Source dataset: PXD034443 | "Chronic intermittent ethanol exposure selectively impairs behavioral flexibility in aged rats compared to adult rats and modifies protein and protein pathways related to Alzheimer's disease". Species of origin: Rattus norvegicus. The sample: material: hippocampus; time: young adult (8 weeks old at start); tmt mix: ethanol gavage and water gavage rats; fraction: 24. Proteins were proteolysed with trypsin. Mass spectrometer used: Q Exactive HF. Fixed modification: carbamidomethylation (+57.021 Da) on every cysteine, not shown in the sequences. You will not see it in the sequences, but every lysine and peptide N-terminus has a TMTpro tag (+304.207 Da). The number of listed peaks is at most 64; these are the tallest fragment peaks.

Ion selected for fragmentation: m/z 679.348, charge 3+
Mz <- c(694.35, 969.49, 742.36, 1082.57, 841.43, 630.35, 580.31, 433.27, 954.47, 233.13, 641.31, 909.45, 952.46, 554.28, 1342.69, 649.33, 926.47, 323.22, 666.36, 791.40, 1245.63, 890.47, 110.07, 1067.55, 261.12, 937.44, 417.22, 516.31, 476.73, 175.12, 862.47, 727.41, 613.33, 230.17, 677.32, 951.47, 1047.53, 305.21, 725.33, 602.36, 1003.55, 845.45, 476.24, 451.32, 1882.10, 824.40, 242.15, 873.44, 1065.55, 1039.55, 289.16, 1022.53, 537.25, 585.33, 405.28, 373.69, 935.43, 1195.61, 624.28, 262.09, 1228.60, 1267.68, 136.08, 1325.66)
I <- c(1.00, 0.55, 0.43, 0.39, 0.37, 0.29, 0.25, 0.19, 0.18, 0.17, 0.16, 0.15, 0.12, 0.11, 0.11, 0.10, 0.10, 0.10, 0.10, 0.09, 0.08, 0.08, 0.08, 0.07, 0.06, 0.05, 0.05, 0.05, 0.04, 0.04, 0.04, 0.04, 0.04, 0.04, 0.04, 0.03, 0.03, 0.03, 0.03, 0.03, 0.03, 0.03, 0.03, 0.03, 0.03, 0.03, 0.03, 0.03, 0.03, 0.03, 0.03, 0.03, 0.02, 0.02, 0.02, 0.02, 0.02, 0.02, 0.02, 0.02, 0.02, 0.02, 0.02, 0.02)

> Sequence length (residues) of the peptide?
Its length is 14 residues.

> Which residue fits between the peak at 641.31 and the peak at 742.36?
gap=101.05; residue=threonine (T); residue mass=101.05

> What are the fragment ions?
{"694.35": "b3", "969.49": "y8", "742.36": "y6", "1082.57": "y9", "841.43": "y7", "630.35": "b3-CH4SO", "580.31": "b2", "433.27": "b1", "954.47": "b5", "233.13": "int. PY-CO", "641.31": "y5", "952.46": "y8-NH3", "554.28": "y4", "1342.69": "y11", "926.47": "a5", "666.36": "a3", "791.40": "b4", "1245.63": "y10", "890.47": "b5-CH4SO", "110.07": "imm. H", "1067.55": "b6", "261.12": "int. PY", "937.44": "b5-NH3", "417.22": "y3", "516.31": "b2-CH4SO", "476.73": "y8-NH3 2+", "175.12": "y1", "727.41": "b4-CH4SO", "677.32": "b3-NH3", "951.47": "y8-H2O", "305.21": "whole tag", "725.33": "y6-NH3", "1003.55": "b6-CH4SO", "476.24": "y8-H2O 2+", "824.40": "y7-NH3", "242.15": "int. IQ", "1065.55": "y9-NH3", "1039.55": "a6", "289.16": "y2", "537.25": "y4-NH3", "405.28": "a1", "1195.61": "b7", "624.28": "y5-NH3", "262.09": "int. M[+15.9949]N", "1228.60": "y10-NH3", "136.08": "imm. Y", "1325.66": "y11-NH3"}

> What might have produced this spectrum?
QM[+15.9949]NPYIQVTSHQNR 99%

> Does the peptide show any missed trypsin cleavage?
Zero.